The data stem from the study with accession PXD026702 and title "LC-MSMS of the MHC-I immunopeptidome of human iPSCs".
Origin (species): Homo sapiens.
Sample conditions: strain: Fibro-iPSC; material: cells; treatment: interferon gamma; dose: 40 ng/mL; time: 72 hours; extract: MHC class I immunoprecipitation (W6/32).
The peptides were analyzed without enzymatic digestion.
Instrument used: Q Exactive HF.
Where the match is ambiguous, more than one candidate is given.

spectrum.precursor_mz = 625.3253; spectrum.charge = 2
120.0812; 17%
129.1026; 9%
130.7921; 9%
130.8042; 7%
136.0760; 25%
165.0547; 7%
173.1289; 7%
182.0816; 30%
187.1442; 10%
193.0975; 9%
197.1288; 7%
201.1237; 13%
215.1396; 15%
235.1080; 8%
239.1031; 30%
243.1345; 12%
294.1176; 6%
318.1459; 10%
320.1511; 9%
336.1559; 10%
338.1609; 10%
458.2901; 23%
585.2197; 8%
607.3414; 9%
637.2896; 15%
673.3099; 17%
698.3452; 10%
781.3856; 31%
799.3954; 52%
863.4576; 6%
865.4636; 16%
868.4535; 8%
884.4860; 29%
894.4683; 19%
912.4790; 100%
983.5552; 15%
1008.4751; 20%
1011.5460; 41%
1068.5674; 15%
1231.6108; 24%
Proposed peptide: LSRDPETLVGY (99%)
Mods: none
Calculated mass: 1248.6350 Da
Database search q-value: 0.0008
Protein: Fatty acid synthase (FASN, P49327)
Organism: Homo sapiens
Annotated peaks:
m/z 136.0760: Imm-Y
m/z 173.1289: a2
m/z 182.0816: y1
m/z 187.1442: int TL-28
m/z 197.1288: int TL-18
m/z 201.1237: b2
m/z 215.1396: int TL
m/z 239.1031: y2
m/z 698.3452: b6
m/z 781.3856: b7-18
m/z 799.3954: b7
m/z 884.4860: a8
m/z 894.4683: b8-18
m/z 912.4790: b8
m/z 983.5552: a9
m/z 1011.5460: b9
m/z 1068.5674: b10